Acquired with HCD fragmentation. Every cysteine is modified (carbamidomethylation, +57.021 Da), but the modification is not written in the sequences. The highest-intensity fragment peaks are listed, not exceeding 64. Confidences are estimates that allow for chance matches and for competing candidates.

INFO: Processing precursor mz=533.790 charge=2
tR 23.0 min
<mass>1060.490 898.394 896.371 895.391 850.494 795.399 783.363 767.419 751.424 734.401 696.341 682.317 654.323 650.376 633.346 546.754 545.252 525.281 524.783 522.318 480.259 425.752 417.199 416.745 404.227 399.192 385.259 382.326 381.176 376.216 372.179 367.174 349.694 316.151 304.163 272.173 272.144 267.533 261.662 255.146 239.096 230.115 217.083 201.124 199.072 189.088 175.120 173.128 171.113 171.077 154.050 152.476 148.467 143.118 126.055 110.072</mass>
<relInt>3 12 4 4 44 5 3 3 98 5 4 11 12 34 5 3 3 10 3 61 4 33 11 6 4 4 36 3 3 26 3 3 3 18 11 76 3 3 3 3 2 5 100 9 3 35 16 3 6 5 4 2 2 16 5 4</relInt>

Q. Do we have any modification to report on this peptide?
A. No, none.

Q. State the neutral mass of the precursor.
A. 1065.565 Da = 2 × (m/z − 1.00728).

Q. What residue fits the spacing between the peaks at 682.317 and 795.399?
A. Difference 113.082, in line with leucine or isoleucine (L/I) (residue mass 113.084).

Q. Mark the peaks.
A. 175.120 y(1) +R | 272.173 y(2) +P | 385.259 y(3) +L | 522.318 y(4) +H | 261.662 y(4)++ | 650.376 y(5) +Q | 751.424 y(6) +T | 376.216 y(6)++ | 850.494 y(7) +V | 425.752 y(7)++ | 217.083 b(2) +SE | 316.151 b(3) +V | 417.199 b(4) +T | 545.252 b(5) +Q | 682.317 b(6) +H | 795.399 b(7) +L | 255.146 y(2)-NH3 | 633.346 y(5)-NH3 | 734.401 y(6)-NH3 | 416.745 y(7)-H2O++ | 199.072 b(2)-H2O | 399.192 b(4)-H2O | 189.088 a(2) | 654.323 a(6) | 524.783 prec-H2O++ | 525.281 prec-NH3++ | 173.128 int. VT-CO | 201.124 int. VT | 230.115 int. TQ | 367.174 int. TQH | 480.259 int. TQHL | 110.072 imm H

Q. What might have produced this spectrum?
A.
1. SEVTQHLPR (near certain, 99%)

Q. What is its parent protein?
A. Tyrosine-protein phosphatase non-receptor type 9 (PTPN9, P43378), residues 220 to 228.

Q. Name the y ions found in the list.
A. y1, y2, y3, y4, y5, y6 and y7.

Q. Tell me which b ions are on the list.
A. b2, b3, b4, b5, b6 and b7.

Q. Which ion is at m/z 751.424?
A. m/z 751.424 = y(6); the last 6 residues (TQHLPR), charge 1+.